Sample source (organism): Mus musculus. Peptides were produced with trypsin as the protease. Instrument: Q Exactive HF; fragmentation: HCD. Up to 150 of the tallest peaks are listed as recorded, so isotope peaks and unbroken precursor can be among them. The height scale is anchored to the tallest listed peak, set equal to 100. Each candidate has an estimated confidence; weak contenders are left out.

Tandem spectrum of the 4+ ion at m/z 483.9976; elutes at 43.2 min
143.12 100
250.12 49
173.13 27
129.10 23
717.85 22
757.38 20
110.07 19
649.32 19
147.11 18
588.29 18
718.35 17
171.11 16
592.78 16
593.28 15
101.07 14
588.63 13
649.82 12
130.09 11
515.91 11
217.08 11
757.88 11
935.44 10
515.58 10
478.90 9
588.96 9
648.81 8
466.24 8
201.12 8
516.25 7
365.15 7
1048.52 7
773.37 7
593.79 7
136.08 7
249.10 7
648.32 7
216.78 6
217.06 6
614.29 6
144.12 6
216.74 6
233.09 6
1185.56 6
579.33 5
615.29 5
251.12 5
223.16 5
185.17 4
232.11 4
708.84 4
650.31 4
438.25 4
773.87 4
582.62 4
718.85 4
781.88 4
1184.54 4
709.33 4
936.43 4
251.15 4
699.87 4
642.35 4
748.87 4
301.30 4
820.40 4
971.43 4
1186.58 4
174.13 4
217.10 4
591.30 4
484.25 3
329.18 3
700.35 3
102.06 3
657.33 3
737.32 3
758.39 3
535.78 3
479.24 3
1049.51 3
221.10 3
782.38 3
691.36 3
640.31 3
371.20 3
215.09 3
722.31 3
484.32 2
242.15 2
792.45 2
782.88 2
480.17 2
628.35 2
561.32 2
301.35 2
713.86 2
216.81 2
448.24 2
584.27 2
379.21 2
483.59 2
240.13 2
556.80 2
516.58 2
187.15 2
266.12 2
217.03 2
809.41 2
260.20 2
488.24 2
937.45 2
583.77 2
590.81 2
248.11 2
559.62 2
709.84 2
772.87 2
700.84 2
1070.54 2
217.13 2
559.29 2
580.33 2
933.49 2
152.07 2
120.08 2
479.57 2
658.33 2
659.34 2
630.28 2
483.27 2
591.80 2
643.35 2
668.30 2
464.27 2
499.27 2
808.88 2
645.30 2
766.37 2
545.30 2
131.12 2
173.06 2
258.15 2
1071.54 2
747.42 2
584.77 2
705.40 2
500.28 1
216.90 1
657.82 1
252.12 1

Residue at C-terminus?
Lysine (K).

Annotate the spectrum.
147.11 -> y1; 250.12 -> y2; 365.15 -> y3; 480.17 -> y4; 737.32 -> y7; 971.43 -> y9; 1184.54 -> y11; 592.78 -> y11++; 649.32 -> y12++; 717.85 -> y13++; 478.90 -> y13+++; 781.88 -> y14++; 559.29 -> y15+++; 588.29 -> y16+++; 171.11 -> b2; 258.15 -> b3; 642.35 -> b12++; 129.10 -> y1-H2O; 130.09 -> y1-NH3; 232.11 -> y2-H2O; 233.09 -> y2-NH3; 583.77 -> y11-H2O++; 584.27 -> y11-NH3++; 640.31 -> y12-H2O++; 708.84 -> y13-H2O++; 772.87 -> y14-H2O++; 773.37 -> y14-NH3++; 240.13 -> b3-H2O; 143.12 -> a2; 173.13 -> LS-CO internal; 201.12 -> LS internal; 223.16 -> HI-CO internal; 242.15 -> LQ internal; 251.15 -> HI internal; 266.12 -> QH internal; 329.18 -> SLQ internal; 379.21 -> LQH internal; 464.27 -> HIGR internal; 466.24 -> SLQH internal; 101.07 -> immonium Q; 110.07 -> immonium H; 144.12 -> a2 isotope; 174.13 -> LS-CO internal isotope; 251.12 -> y2 isotope; 559.62 -> y15+++ isotope; 584.77 -> y11-NH3++ isotope; 588.63 -> y16+++ isotope; 588.96 -> y16+++ 2nd isotope; 593.28 -> y11++ isotope; 593.79 -> y11++ 2nd isotope; 649.82 -> y12++ isotope; 650.31 -> y12++ 2nd isotope; 709.33 -> y13-H2O++ isotope; 709.84 -> y13-H2O++ 2nd isotope; 718.35 -> y13++ isotope; 718.85 -> y13++ 2nd isotope; 773.87 -> y14-NH3++ isotope; 782.38 -> y14++ isotope; 782.88 -> y14++ 2nd isotope

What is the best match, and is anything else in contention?
GLSLQHIGRPHSGIDDCK
Estimated probability: 0.99

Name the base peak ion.
The m/z 143.12 peak is a2, meaning the first 2 residues (GL), charge 1+, minus CO.

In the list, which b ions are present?
b2, b3 and b12.